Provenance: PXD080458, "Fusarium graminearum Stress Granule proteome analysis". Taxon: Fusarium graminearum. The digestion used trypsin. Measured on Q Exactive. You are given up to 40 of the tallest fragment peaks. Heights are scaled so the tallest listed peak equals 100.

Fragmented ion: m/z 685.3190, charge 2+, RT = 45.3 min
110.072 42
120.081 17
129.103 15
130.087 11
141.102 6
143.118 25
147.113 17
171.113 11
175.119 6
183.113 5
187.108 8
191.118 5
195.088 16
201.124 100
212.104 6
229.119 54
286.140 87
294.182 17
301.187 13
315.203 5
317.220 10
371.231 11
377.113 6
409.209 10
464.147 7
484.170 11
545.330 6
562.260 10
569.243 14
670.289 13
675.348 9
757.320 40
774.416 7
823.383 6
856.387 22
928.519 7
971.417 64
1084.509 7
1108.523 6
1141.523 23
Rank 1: DLGIDVSTC[+57.0215]DFK - 0.99
PTMs: carbamidomethylation on C9; Formula: C58H92N14O22S; Share of listed intensity explained: 77%; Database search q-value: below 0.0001; Measured neutral mass: 1368.623 Da
Interpreted peaks: 120.081: F immonium | 129.103: y1-H2O | 130.087: y1-NH3 | 143.118: LG-CO internal | 147.113: y1 | 171.113: LG internal | 187.108: VS internal | 201.124: a2 | 229.119: b2 | 286.140: b3 | 294.182: y2 | 377.113: TC[+57.0215]D internal | 409.209: y3 | 464.147: STC[+57.0215]D internal | 562.260: y10-H2O^2+ | 569.243: y4 | 670.289: y5 | 757.320: y6 | 856.387: y7 | 971.417: y8 | 1084.509: y9 | 1141.523: y10